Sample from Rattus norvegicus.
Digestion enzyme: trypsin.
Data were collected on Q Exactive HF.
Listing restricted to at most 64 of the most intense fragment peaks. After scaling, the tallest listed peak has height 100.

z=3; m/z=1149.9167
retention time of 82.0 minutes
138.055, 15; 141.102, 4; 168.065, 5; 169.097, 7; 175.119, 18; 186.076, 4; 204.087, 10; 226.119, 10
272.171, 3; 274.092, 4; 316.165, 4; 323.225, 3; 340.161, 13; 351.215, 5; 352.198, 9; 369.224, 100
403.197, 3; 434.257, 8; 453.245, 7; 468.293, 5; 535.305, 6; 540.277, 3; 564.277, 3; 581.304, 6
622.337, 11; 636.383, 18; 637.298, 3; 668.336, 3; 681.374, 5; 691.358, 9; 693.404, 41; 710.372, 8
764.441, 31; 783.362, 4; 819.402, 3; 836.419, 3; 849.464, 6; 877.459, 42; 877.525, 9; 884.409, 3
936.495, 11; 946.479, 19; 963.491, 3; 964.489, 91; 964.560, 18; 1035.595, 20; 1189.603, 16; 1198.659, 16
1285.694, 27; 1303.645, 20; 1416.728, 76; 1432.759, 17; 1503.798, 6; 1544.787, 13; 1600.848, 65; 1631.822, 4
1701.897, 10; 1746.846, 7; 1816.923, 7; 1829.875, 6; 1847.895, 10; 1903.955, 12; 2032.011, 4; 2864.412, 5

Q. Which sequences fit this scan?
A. (+304.21)-ETSSPASPQNLQSDTPAFSYASLAGPAVPPR
Confidence: very strong, 99%

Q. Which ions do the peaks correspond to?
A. 175.12: y1, 272.17: y2, 369.22: y3, 468.29: y4, 636.38: y6, 693.40: y7, 764.44: y8, 877.53: y9, 964.56: y10, 1035.60: y11, 1198.66: y12, 1285.69: y13, 1432.76: y14, 1503.80: y15, 1600.85: y16, 1701.90: y17, 1816.92: y18, 1903.96: y19, 2032.01: y20, 434.26: b1, 535.31: b2, 622.34: b3, 877.46: b6, 964.49: b7, 1189.60: b9, 1303.65: b10, 1416.73: b11, 1544.79: b12, 1631.82: b13, 1746.85: b14, 1847.90: b15, 351.22: y3-18, 352.20: y3-17, 691.36: b4-18, 946.48: b7-18, 1829.88: b15-18, 849.46: a6, 936.50: a7, 141.10: internal PA-28, 169.10: internal PA, 226.12: internal PQ, 316.17: internal PAF, 340.16: internal PQN, 403.20: internal PAFS, 453.25: internal PQNL, 581.30: internal PQNLQ, 637.30: internal PAFSYA, 668.34: internal PQNLQS

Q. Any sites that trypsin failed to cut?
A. Zero missed sites.

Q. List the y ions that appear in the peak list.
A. y1, y2, y3, y4, y6, y7, y8, y9, y10, y11, y12, y13, y14, y15, y16, y17, y18, y19 and y20.

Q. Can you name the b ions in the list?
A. b1, b2, b3, b6, b7, b9, b10, b11, b12, b13, b14 and b15.